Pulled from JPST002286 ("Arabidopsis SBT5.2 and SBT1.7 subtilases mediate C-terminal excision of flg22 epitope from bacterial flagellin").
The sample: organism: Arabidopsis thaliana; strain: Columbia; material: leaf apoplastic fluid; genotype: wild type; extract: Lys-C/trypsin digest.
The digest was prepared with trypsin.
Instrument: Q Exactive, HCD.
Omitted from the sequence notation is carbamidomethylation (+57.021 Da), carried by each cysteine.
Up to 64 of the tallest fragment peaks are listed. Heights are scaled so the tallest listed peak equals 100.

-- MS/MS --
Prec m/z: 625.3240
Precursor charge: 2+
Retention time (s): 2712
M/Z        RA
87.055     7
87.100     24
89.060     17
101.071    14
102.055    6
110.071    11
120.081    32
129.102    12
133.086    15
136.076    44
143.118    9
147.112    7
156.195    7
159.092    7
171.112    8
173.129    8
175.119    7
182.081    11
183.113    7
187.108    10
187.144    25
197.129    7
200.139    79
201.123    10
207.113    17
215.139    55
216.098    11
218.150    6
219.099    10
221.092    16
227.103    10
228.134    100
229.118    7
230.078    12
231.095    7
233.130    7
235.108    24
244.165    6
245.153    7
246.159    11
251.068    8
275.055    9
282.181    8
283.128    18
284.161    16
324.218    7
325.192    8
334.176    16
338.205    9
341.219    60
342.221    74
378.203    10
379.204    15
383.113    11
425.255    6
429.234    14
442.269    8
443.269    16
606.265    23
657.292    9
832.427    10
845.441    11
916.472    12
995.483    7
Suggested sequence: YGLAADNVLDAK (90%)
Mass error: -1.3 ppm
Matched intensity: 22%
Bonds covered: 5 of 11
Precursor neutral mass: 1248.633 Da
Residues the ladder does not order: Y1-G2, A5-D10
Matched peaks:
| m/z | ion |
|---|---|
| 87.055 | imm N |
| 129.102 | y1-H2O |
| 136.076 | imm Y |
| 147.112 | y1 |
| 200.139 | y2-H2O |
| 201.123 | y2-NH3 |
| 218.150 | y2 |
| 221.092 | b2 |
| 334.176 | b3 |
| 429.234 | y4-NH3 |
| 845.441 | y8 |
| 916.472 | y9 |